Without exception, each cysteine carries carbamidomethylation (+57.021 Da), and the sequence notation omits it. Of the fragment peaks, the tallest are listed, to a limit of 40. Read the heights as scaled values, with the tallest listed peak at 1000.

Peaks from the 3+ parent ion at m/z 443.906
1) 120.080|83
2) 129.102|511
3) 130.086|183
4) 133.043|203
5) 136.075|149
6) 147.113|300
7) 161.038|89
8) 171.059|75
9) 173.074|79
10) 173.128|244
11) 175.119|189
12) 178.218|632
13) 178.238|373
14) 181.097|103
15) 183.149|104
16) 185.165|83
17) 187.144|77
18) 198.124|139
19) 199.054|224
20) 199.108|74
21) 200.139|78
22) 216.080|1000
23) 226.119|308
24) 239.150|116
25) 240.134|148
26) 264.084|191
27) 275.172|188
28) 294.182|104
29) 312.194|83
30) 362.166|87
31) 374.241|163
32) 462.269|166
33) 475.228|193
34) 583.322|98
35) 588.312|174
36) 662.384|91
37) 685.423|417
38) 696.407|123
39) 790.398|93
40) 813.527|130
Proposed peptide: CMPQKPTLVGAK [strong]
PTMs: only the fixed ones; Theoretical neutral mass: 1328.6945 Da; Share of listed intensity explained: 32%; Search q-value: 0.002; Precursor neutral mass: 1328.696 Da; Residues whose order the peaks leave open: C1-Q4, P6-L8, G10-A11
Assignments:
* 147.113 = y1
* 275.172 = y3
* 374.241 = y4
* 685.423 = y7
* 813.527 = y8
* 129.102 = y1-H2O
* 130.086 = y1-NH3
* 200.139 = y2-H2O
* 133.043 = a1
* 264.084 = a2
* 294.182 = int PTL-H2O
* 312.194 = int PTL

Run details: In terms of species, the sample is from Arabidopsis thaliana. Experimental condition: strain: Col-0; method: IP-MS, 140 min gradient, Orbitrap. Cleavage enzyme: trypsin. These are HCD spectra.